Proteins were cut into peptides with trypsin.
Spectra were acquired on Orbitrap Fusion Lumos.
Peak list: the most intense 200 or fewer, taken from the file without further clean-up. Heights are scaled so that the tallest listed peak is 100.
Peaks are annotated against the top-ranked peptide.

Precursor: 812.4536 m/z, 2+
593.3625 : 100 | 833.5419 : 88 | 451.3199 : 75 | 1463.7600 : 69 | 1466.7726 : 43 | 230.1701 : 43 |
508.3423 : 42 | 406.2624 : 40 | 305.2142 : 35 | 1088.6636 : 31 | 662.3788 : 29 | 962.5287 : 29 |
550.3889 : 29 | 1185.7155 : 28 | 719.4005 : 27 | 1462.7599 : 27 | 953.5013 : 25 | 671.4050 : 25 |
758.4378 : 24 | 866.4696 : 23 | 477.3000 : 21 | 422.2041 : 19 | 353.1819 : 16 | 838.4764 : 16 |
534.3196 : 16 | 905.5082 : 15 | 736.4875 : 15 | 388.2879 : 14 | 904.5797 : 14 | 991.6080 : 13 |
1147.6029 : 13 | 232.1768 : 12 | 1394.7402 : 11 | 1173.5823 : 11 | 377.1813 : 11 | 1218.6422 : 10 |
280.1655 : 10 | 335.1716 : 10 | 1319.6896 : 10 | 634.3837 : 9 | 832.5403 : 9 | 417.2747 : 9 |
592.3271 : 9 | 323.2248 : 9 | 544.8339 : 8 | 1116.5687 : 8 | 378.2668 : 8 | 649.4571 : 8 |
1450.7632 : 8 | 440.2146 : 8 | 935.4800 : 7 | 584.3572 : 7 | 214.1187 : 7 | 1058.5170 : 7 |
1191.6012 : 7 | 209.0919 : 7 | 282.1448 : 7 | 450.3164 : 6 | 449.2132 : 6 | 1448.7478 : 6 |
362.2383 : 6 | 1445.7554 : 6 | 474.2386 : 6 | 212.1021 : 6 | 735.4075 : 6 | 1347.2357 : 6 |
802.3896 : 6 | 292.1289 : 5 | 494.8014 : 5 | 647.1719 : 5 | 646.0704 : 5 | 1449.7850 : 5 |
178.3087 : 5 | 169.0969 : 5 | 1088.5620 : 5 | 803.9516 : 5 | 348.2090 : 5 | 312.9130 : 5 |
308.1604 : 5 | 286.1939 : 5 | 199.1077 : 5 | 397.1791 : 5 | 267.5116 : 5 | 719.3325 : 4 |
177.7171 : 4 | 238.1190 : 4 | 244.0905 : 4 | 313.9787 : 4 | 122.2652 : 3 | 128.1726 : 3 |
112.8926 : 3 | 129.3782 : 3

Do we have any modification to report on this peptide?
Yes, it carries a TMTpro tag on the N-terminus and a TMTpro tag on K10.

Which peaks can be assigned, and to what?
451.32 y1, 508.34 y2, 671.41 y3, 758.44 y4, 905.51 y5, 962.53 y6, 1147.60 y8, 1218.64 y9, 406.26 b1, 477.30 b2, 534.32 b3, 662.38 b4, 719.40 b5, 866.47 b6, 953.50 b7, 1116.57 b8, 1173.58 b9, 378.27 a1, 634.38 a4, 838.48 a6, 292.13 int. GFS, 305.21 tag ion

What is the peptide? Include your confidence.
(tmtpro)-TAGQGFSYGK(tmtpro)
Confidence: 0.99

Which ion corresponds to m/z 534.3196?
That's b3 at m/z 534.3196, in other words the first 3 residues (TAG), charge 1+.

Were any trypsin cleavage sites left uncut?
No.

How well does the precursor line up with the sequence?
Theoretical m/z = 812.4530, thus error = +0.8 ppm.

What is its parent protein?
Myozenin-1 (Myoz1, Q9JK37), residues 100 to 109.